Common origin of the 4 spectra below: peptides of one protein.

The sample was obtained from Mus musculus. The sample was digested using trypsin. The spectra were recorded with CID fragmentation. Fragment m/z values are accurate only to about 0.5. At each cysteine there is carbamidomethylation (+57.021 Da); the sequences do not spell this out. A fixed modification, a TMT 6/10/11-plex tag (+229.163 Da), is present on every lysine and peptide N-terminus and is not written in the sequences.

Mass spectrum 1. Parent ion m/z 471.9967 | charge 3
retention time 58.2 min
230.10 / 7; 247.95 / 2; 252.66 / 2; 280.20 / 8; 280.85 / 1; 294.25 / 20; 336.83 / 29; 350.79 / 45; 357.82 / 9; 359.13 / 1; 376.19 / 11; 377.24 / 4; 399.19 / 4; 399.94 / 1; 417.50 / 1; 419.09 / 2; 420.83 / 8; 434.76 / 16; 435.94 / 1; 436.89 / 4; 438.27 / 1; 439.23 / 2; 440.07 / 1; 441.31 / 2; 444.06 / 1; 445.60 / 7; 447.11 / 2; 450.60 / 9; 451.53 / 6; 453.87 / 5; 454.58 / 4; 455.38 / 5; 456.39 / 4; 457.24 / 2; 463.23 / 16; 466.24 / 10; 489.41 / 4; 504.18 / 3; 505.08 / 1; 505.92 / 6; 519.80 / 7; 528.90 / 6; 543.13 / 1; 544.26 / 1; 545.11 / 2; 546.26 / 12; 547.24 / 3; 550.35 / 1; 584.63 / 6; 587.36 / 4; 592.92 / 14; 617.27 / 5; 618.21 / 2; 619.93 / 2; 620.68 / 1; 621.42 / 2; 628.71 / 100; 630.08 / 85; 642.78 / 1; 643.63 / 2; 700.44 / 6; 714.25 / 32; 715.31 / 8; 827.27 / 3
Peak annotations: 376.19 [y1+ +K], 489.41 [y2+ +I], 546.26 [y3+ +G], 617.27 [y4+ +A], 714.25 [y5+ +P], 357.82 [y5++], 587.36 [b1+ +K], 294.25 [b1++], 700.44 [b2+ +L], 350.79 [b2++], 399.19 [b3++ +P], 434.76 [b4++ +A], 463.23 [b5++ +G], 519.80 [b6++ +I], 466.24 [prec-H2O+++], 377.24 [y1+ 13C], 547.24 [y3+ 13C], 618.21 [y4+ 13C], 715.31 [y5+ 13C]
Putative peptide: KLPAGIK [near certain]

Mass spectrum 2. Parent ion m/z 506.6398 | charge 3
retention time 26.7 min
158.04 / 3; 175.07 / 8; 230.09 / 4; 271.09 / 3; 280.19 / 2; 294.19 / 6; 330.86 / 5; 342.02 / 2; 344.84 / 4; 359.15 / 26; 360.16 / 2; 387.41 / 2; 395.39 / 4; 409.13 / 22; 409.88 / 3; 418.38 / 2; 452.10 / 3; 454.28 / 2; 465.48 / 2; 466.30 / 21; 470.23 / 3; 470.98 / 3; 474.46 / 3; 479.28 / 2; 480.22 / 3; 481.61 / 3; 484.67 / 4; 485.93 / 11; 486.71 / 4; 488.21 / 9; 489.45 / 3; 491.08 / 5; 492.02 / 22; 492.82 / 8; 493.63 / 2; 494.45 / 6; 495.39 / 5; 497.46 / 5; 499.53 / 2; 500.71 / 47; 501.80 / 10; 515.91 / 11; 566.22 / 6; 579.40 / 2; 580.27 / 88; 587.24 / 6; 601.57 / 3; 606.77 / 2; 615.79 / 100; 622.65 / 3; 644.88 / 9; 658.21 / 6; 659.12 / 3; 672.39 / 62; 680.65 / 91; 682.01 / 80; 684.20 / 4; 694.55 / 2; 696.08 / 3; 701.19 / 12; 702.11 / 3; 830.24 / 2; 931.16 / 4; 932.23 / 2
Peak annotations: 175.07 [y1+ +R], 359.15 [y3+ +AL], 488.21 [y4+ +E], 587.24 [y5+ +V], 701.19 [y6+ +N], 409.13 [b3++ +KTE], 515.91 [b5++ +NV], 580.27 [b6++ +E], 615.79 [b7++ +A], 672.39 [b8++ +L], 158.04 [y1-NH3+], 271.09 [y2-NH3+], 470.23 [y4-H2O+], 466.30 [y8++ or b4++], 500.71 [prec-H2O+++], 360.16 [y3+ 13C], 702.11 [y6+ 13C]
Putative peptide: KTENVEALR [near certain]

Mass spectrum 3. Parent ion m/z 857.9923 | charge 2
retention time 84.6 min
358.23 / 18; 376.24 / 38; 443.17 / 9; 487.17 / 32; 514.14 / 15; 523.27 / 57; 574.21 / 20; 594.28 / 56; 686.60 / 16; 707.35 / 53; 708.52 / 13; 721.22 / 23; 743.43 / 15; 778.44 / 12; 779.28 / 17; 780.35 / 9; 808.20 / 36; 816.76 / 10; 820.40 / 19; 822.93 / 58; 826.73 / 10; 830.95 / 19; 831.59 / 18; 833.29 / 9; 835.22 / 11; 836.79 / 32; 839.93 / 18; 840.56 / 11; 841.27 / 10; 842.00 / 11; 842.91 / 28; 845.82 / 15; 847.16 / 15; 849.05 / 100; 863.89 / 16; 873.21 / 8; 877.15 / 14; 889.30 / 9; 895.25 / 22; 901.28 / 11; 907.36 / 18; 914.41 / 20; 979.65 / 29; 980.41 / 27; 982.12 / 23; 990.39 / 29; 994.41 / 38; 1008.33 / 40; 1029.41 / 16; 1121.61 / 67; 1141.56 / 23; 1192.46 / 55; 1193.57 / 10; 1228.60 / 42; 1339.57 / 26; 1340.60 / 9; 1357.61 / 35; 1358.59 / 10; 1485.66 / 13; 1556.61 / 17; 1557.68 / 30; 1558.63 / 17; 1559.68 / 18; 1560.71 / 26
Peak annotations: 376.24 [y1+ +K], 523.27 [y2+ +F], 594.28 [y3+ +A], 707.35 [y4+ +L], 820.40 [y5+ +I], 907.36 [y6+ +S], 994.41 [y7+ +S], 1141.56 [y8+ +F], 1228.60 [y9+ +S], 1357.61 [y10+ +E], 487.17 [b2+ +QE], 574.21 [b3+ +S], 721.22 [b4+ +F], 808.20 [b5+ +S], 895.25 [b6+ +S], 1008.33 [b7+ +I], 1121.61 [b8+ +L], 1192.46 [b9+ +A], 1339.57 [b10+ +F], 990.39 [b7-H2O+], 358.23 [b1+ or y1-H2O+], 849.05 [prec-H2O++], 708.52 [y4+ 13C], 1193.57 [b9+ 13C], 1358.59 [y10+ 13C]
Putative peptide: QESFSSILAFK [near certain]

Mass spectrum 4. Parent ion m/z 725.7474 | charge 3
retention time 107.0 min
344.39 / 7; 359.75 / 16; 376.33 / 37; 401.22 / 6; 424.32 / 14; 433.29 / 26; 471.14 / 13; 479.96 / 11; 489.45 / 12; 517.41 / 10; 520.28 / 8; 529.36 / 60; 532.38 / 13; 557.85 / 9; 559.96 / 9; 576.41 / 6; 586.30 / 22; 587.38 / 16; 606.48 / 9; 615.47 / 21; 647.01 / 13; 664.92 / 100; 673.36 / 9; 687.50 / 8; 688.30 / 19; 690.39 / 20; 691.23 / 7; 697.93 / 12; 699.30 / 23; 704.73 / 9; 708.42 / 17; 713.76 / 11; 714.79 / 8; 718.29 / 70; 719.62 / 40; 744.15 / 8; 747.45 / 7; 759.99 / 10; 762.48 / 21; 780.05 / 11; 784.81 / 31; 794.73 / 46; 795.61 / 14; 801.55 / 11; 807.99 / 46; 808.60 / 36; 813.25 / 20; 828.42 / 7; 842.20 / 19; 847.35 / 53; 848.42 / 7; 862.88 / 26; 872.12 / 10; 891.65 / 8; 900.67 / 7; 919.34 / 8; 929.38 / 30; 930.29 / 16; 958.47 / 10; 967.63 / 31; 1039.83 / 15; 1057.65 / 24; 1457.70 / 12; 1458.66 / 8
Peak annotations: 376.33 [y1+ +K], 433.29 [y2+ +G], 520.28 [y3+ +S], 718.29 [y5+ +PT], 359.75 [y5++], 847.35 [y6+ +E], 424.32 [y6++], 559.96 [y9++ +GDV], 517.41 [b3+ +STV], 958.47 [b7+], 479.96 [b7++], 1057.65 [b8+ +V], 529.36 [b8++], 557.85 [b9++ +G], 615.47 [b10++ +D], 664.92 [b11++ +V], 1457.70 [b12+ +E], 872.12 [b15++ +PTS], 900.67 [b16++ +G], 401.22 [b2-NH3+], 606.48 [b10-H2O++], 891.65 [b16-H2O++], 489.45 [a3+], 848.42 [y6+ 13C], 1458.66 [b12+ 13C]
Putative peptide: STVINTLVGDVEPTSGK [near certain]

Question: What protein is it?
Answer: Cholesterol transporter ABCA5 (Abca5, Q8K448).